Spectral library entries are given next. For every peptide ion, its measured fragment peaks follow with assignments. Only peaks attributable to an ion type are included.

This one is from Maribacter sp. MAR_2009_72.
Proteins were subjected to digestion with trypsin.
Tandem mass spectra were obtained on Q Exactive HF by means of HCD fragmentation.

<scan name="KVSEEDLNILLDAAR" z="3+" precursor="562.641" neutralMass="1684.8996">
<mz>545.304 658.388 915.440 432.219 317.194 688.314 1028.524 801.396 175.119 898.415 771.476 199.180 1011.501 228.134 200.139 227.175 573.284 885.516 1141.609 158.092 897.424 461.152 300.163 201.124 229.120 444.245 514.769 783.387 1010.509 773.401 670.303 1124.571 887.451 415.196 217.081</mz>
<intensity>100 71 48 47 43 31 25 19 17 12 11 10 6 6 5 5 4 4 3 3 3 3 3 3 3 3 3 3 3 2 2 2 2 2 2</intensity>
<annotation>"y5" "y6" "b8" "y4" "y3" "b6" "b9" "b7" "y1" "b8-NH3" "y7" "internal-IL-CO" "b9-NH3" "internal-LN" "internal-LN-CO" "internal-IL" "b5" "y8" "b10" "y1-NH3" "b8-H2O" "internal-SEED" "y3-NH3" "internal-DL-CO" "internal-DL" "b4" "b9^2+" "b7-H2O" "b9-H2O" "a7" "b6-H2O" "b10-NH3" "a8" "y4-NH3" "internal-SE"</annotation>
</scan>
Conf.: very high